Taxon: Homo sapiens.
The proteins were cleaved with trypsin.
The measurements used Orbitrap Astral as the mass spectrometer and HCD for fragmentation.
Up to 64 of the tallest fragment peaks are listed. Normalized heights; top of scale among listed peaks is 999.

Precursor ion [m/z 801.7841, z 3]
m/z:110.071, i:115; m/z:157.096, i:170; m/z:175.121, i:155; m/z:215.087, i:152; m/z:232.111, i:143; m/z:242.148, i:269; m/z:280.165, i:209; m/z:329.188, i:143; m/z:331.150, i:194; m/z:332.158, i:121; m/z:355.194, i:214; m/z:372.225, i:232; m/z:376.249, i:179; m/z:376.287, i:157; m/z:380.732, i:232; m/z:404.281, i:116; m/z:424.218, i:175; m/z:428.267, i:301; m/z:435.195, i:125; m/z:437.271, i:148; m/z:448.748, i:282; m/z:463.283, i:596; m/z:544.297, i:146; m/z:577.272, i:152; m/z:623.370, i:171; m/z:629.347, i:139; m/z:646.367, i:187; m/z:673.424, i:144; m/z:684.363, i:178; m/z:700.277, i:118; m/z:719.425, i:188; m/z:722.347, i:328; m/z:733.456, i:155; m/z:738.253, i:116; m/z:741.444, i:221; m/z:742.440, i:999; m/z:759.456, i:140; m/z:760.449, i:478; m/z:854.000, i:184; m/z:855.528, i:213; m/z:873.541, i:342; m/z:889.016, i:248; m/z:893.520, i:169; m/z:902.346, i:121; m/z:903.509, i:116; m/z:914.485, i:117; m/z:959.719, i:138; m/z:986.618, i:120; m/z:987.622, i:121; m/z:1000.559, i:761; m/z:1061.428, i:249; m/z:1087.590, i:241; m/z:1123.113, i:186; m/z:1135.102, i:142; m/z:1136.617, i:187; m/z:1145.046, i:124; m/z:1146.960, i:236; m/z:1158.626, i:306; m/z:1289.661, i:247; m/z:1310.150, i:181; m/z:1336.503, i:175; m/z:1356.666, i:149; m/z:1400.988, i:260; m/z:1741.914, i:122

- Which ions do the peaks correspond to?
  175.121 -> y1 | 646.367 -> y5 | 759.456 -> y6 | 903.509 -> y8 | 1000.559 -> y9 | 1087.590 -> y10 | 544.297 -> y10^2+ | 1158.626 -> y11 | 1289.661 -> y12 | 376.249 -> b1 | 463.283 -> b2 | 673.424 -> b4 | 760.449 -> b5 | 873.541 -> b6 | 986.618 -> b7 | 629.347 -> y5-17 | 742.440 -> b5-18 | 855.528 -> b6-18 | 242.148 -> int(LQ) | 355.194 -> int(PSGL) | 987.622 -> b7 isotope

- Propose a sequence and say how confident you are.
  (tmtpro)-ASPLSLLQMASPSGLC(cam)VLVR (firm, 99%)

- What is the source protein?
  Exonuclease 3'-5' domain-containing protein 2 (EXD2, Q9NVH0), residues 118 to 137.

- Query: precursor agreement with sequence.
  A theoretical m/z of 801.7856 puts the error at -1.9 ppm.

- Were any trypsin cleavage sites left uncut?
  None present.